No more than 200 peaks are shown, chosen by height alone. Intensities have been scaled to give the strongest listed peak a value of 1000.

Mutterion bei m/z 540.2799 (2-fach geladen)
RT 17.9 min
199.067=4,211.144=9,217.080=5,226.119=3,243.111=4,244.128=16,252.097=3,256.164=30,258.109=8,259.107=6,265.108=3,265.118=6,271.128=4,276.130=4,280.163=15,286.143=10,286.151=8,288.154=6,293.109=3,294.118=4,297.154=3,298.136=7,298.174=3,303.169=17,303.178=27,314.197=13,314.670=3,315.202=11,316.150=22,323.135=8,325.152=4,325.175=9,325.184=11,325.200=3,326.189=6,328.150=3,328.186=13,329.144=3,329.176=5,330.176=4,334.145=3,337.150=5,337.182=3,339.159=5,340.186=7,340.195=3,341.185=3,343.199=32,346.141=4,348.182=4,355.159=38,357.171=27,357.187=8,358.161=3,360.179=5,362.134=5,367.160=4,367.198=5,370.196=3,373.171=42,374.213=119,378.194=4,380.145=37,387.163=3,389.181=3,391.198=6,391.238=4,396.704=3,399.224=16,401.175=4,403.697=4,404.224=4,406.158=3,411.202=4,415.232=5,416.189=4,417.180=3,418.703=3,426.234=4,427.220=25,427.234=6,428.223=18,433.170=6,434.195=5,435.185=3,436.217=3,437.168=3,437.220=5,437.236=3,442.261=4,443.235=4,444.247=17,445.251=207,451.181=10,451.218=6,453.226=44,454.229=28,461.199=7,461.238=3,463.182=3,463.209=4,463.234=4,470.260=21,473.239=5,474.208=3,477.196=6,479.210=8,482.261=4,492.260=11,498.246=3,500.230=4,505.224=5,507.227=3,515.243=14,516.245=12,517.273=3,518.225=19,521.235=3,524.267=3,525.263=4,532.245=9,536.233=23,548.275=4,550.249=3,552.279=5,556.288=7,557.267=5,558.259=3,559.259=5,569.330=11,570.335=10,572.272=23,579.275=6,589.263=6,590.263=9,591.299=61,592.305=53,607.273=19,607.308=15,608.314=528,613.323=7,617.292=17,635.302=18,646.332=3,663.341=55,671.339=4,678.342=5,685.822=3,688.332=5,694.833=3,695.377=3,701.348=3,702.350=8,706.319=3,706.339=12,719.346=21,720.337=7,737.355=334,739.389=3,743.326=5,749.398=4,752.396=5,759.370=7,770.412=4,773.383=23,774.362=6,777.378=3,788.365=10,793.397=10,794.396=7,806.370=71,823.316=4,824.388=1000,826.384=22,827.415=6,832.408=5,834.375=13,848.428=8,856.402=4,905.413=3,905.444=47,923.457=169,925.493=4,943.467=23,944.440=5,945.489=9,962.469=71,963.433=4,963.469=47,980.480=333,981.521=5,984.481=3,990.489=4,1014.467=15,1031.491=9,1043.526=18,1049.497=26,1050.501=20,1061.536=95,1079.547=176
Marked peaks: y2 303.18 | y3 374.21 | y4 445.25 | y5 608.31 | y6 737.36 | y7 824.39 | y8 923.46 | y9 980.48 | b3 256.16 | b4 343.20 | b6 635.30 | b7 706.34 | b8 777.38 | y2-17 286.15 | y3-17 357.19 | y6-18 719.35 | y6-18^2 360.18 | y7-18 806.37 | y8-18^2 453.23 | y9-18 962.47 | b4-18 325.18 | b6-18 617.29 | b7-18 688.33 | b8-18 759.37 | a4 315.20 | a6 607.31 | a7 678.34 | precursor 1079.55 | int. SE 217.08 | int. GVS-18 226.12 | int. GVS 244.13 | int. VSE 316.15 | int. SEY-18 362.13 | int. GVSE 373.17 | int. SEY 380.15 | int. EYAA 435.19 | int. SEYA 451.18 | int. VSEY 479.21 | y9-18 isotope 963.47
Match: VGVSEYAAQR [secure]
Formula: C46H74N14O16 | Calculated mass: 1078.5407 Da | Explained intensity: 71% | Backbone bonds with an ion: 8 of 9 | Source protein: Phosphonates import ATP-binding protein PhnC (phnC, Q9AB70) | Protein's organism: Caulobacter vibrioides | Order taken from the database: Q9-R10

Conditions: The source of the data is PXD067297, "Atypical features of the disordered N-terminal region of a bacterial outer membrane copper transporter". The sample material stems from Caulobacter vibrioides NA1000. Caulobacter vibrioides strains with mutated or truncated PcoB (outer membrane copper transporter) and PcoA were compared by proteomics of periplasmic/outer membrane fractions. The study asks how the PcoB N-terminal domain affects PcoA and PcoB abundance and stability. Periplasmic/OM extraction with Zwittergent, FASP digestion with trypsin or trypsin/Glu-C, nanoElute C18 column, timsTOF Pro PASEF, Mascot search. The peptides result from digestion with trypsin. Mass spectrometer: timsTOF Pro.